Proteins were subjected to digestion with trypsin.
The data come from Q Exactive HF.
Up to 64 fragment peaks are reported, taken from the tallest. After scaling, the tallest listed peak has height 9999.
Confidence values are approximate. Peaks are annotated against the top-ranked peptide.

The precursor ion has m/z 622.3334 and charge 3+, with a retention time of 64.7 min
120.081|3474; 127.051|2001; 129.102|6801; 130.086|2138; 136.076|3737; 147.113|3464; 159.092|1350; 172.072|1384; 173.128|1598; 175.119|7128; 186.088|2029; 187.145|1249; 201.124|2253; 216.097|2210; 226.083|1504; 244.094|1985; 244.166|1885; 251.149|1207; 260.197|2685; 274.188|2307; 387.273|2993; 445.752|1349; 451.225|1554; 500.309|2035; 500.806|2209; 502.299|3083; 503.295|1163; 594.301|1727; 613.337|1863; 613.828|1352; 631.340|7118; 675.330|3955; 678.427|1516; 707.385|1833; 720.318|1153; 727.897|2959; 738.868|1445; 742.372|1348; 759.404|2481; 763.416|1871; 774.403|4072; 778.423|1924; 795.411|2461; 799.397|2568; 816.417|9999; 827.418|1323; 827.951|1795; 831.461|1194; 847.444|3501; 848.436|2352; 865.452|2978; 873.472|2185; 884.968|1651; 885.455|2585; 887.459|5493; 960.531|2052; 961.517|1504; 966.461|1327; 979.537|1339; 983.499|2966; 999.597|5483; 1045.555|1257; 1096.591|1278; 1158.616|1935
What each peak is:
  172.072 b2
  173.128 internal-SL-CO
  175.119 y1
  186.088 internal-GQ
  201.124 internal-SL
  216.097 internal-NT
  251.149 internal-LH
  274.188 y2
  387.273 y3
  502.299 y4
  594.301 b6
  613.337 y5-H2O
  631.340 y5
  707.385 b7
  742.372 y6-NH3
  759.404 y6
  778.423 b8
  799.397 y7-NH3
  816.417 y7
  847.444 b9-H2O
  848.436 b9-NH3
  865.452 b9
  887.459 y8
  960.531 b10-H2O
  961.517 b10-NH3
  1158.616 y11
Proposed peptide: GNTALHIASLAGQEDIVR [0.99]
Modified residues: none
Monoisotopic mass: 1863.9803 Da
Precursor error: -1.0 ppm
Explained intensity: 47%
Bonds covered: 13 of 17
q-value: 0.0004
Residues whose order the peaks leave open: G1-N2, T3-H6